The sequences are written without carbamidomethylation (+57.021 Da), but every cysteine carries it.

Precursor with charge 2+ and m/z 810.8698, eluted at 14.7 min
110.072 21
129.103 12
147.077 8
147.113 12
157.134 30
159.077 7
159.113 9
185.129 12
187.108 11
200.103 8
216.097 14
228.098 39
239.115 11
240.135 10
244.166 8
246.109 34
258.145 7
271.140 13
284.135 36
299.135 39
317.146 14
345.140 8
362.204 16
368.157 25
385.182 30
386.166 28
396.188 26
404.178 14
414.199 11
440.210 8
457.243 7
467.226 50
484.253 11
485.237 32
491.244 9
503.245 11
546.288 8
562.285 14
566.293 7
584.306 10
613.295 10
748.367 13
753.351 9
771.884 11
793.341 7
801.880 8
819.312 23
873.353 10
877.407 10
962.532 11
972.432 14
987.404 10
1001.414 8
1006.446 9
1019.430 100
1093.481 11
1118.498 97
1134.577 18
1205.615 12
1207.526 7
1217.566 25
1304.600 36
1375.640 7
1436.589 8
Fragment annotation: 147.113 = y1 +K; 362.204 = y3 +SQ; 491.244 = y4 +E; 562.285 = y5 +A; 748.367 = y6 +W; 877.407 = y7 +E; 1006.446 = y8 +E; 1093.481 = y9 +S; 1207.526 = y10 +N; 1436.589 = y12 +ND; 185.129 = b2 +AI; 414.199 = b4 +ND; 873.353 = b8; 129.103 = y1-H2O; 258.145 = y2-NH3; 396.188 = b4-H2O; 157.134 = a2
ID: AINDNSEEWAESQK
Assignment confidence: high, 90%
PTMs: none
Formula: C67H101N19O28
Calculated monoisotopic mass: 1619.7063 Da
Precursor mass error: +11.5 ppm
Cleavages seen: 10 of 13
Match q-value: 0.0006
From protein: RNA cytidine acetyltransferase (KRE33, P53914)
Neutral mass: 1619.725 Da
Cleavage: one end was not made by the enzyme

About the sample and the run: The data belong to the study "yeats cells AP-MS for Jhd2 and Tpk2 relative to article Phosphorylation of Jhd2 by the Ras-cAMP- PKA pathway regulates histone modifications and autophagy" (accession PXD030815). Organism of origin: Saccharomyces cerevisiae. The study asks how glucose availability, via the Ras-cAMP-PKA pathway, regulates histone H3K4 trimethylation through phosphorylation of the demethylase Jhd2 by the PKA subunit Tpk2. Affinity purification-mass spectrometry of tagged Jhd2 and Tpk2 from yeast was used to find interacting proteins and to map Jhd2 phosphorylation sites (S321, S340). Conditions of this sample: material: affinity-purified protein complexes from cell lysate; medium: YPD rich medium; time: grown to OD600 1.0; extract: anti-FLAG or IgG bead affinity purification, on-bead trypsin digest. Cleaved with trypsin. Instrument used: Q Exactive HF. Fragmentation used: HCD.